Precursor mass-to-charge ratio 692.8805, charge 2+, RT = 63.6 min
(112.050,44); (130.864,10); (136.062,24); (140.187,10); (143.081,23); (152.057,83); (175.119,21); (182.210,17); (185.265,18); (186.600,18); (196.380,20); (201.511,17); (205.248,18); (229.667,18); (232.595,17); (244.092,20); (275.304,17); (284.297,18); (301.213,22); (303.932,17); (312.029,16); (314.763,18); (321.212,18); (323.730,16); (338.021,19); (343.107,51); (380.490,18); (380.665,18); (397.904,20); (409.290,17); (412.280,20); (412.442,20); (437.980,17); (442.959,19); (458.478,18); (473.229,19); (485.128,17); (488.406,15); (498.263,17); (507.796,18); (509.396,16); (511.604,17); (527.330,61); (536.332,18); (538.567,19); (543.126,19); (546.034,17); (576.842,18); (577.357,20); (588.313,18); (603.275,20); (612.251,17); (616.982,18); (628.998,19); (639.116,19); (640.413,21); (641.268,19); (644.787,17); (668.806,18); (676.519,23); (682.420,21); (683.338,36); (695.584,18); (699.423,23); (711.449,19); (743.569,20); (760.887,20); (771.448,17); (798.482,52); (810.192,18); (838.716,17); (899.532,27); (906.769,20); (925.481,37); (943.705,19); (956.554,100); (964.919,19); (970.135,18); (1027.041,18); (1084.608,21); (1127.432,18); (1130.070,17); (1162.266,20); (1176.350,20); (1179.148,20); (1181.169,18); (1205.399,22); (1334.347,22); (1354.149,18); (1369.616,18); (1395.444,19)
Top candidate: AAASQGTSALPALAR, 99%
Mods: none
Formula: C58H101N19O20
Calculated monoisotopic mass: 1383.7470 Da
Protein match: Protein kinase domain-containing protein (CHLRE_09g400800v5, A0A2K3DCT9)
Species: Chlamydomonas reinhardtii
Order not fixed by the main ion series: A3-S4, P11-A14
Peak labels: y1 = 175.119, y5 = 527.330, y6 = 640.413, y7 = 711.449, y8 = 798.482, y9 = 899.532, y10 = 956.554, y11 = 1084.608, b2 = 143.081

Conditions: The sample is from Chlamydomonas reinhardtii. Protease for the digest: trypsin. Data were collected on Orbitrap Fusion.